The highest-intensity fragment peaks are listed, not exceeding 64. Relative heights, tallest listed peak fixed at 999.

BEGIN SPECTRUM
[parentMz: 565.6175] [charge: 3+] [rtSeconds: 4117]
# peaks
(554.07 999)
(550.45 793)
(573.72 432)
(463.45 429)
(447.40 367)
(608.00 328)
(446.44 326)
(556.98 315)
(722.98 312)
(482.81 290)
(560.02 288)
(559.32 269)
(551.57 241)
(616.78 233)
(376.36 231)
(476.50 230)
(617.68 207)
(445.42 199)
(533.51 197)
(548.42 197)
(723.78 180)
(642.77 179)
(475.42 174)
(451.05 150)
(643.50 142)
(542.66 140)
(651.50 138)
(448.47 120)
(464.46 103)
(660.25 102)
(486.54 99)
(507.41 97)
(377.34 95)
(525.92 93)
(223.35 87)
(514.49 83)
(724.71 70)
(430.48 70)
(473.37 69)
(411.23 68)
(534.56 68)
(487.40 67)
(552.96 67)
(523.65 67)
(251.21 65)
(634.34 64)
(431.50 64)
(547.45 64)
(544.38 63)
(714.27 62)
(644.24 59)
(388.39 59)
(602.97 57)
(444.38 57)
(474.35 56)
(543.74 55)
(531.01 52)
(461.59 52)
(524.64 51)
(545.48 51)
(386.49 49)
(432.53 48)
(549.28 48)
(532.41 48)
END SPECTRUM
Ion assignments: y1 +K(tmt) 376.36, y2 +S 463.45, y3 +S 550.45, y6^2 +HNV 451.05, y7^2 +A 486.54, y11^2 722.98, b2 +SY 251.21, b3 +C(cam) 411.23, b10^2 573.72, b11^2 +S 616.78, b12^2 +S 660.25, y2-H2O 445.42, y3-H2O 532.41, b12-H2O^2 651.50, parent-H2O^3 560.02, y2 isotope 464.46, y3 isotope 551.57
Peptide call: SYC(cam)AEIAHNVSSK(tmt)
Conf.: near certain
Molecular formula: C69[13C]4H116N19[15N]O24S | Monoisotopic mass: 1693.8297 Da | Error: +0.6 ppm | Backbone bonds with an ion: 7 of 12 | From protein: Large ribosomal subunit protein eL32 (Rpl32, P62911) | Observed mass: 1693.831 Da

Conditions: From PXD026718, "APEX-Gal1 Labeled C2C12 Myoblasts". Taxon: Mus musculus. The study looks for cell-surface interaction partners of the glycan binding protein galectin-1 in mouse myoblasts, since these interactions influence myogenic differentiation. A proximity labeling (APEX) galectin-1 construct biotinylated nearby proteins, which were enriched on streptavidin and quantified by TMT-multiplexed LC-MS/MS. Proteolysis was carried out with trypsin. Mass spectrometer Orbitrap Fusion, fragmentation CID. Fragments were measured at unit resolution, so match them within 0.5 m/z.